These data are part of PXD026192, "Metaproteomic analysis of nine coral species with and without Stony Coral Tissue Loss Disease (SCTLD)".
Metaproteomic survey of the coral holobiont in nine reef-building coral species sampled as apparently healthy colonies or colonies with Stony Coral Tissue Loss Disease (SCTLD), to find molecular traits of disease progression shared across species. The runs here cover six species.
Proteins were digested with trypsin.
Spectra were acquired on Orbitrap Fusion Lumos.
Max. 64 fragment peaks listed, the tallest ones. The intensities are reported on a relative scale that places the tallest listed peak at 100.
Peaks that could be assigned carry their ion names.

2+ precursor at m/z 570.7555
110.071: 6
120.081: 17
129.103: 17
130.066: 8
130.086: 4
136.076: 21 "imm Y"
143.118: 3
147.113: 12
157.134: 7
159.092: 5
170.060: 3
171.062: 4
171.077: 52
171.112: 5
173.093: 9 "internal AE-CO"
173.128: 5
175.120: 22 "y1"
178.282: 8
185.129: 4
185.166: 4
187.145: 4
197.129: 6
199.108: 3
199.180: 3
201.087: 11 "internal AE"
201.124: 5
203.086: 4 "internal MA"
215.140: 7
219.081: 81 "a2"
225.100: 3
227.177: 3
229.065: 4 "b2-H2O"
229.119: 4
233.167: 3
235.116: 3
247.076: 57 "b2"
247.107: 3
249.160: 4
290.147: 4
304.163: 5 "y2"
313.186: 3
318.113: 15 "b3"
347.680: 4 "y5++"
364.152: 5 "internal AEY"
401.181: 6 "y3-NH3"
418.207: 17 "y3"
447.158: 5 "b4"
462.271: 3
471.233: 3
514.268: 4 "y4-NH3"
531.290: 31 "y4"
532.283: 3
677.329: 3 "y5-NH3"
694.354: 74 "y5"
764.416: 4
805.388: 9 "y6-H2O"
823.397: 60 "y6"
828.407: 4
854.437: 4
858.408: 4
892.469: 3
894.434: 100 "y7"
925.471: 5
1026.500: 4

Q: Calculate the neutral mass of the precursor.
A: 1139.496 Da, from (m/z − 1.00728) × 2.

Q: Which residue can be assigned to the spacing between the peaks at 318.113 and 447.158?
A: With a residue mass of 129.043, glutamate (E) matches the gap of 129.045.

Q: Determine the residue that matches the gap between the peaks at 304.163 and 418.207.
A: The spacing comes out at 114.044. That corresponds to asparagine (N), residue mass 114.043.

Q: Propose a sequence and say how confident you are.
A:
1) DMAEYLNER (confidence 0.99)

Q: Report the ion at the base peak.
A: The signal at m/z 894.434 is annotated y7: the last 7 residues (AEYLNER), charge 1+.

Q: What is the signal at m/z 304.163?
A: The peak at m/z 304.163 is the ion y2, which here means the last 2 residues (ER), charge 1+.